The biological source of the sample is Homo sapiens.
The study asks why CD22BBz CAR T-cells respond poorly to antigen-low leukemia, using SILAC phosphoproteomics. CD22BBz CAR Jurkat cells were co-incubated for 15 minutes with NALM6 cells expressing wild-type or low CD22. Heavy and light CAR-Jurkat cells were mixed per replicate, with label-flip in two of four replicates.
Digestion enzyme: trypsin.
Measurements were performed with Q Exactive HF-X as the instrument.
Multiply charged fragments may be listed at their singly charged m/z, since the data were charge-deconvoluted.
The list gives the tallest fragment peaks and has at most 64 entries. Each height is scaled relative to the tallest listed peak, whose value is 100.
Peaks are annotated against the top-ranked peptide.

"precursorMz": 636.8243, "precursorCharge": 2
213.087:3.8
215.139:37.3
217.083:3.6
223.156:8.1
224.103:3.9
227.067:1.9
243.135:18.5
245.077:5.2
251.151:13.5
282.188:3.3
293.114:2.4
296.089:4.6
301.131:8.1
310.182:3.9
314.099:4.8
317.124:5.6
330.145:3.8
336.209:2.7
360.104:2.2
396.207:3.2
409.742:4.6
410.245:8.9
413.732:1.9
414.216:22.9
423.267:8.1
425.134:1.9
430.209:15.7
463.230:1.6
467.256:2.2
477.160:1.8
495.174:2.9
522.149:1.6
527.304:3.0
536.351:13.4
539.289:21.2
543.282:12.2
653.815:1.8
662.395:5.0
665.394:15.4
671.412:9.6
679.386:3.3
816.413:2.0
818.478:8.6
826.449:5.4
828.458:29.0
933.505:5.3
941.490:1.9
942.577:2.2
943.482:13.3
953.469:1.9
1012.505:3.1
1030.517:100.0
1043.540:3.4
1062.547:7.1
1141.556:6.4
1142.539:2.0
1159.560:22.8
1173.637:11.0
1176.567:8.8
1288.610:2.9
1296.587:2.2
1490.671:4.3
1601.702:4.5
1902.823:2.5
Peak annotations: 310.182 (y2 +ER[+6.0201]), 423.267 (y3 +L), 536.351 (y4 +I), 665.394 (y5 +E), 828.458 (y6 +Y), 943.482 (y7 +D), 1030.517 (y8 +S), 1159.560 (y9 +E), 243.135 (b2 +LE), 1012.505 (y8-H2O), 1141.556 (y9-H2O), 1142.539 (y9-NH3), 215.139 (a2), 217.083 (int(ES)), 293.114 (int(YE)), 495.174 (int(ESDY))
Candidates, best first:
* LESDYEILER[+6.0201] [near certain, 99%]
Elemental formula: C49[13C]6H87N13O21
Calculated monoisotopic mass: 1271.6341 Da
Matched intensity: 51%
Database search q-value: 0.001
Protein match: Isoleucine--tRNA ligase, cytoplasmic (IARS1, P41252)
Taxon: Homo sapiens
Neutral mass: 1271.634 Da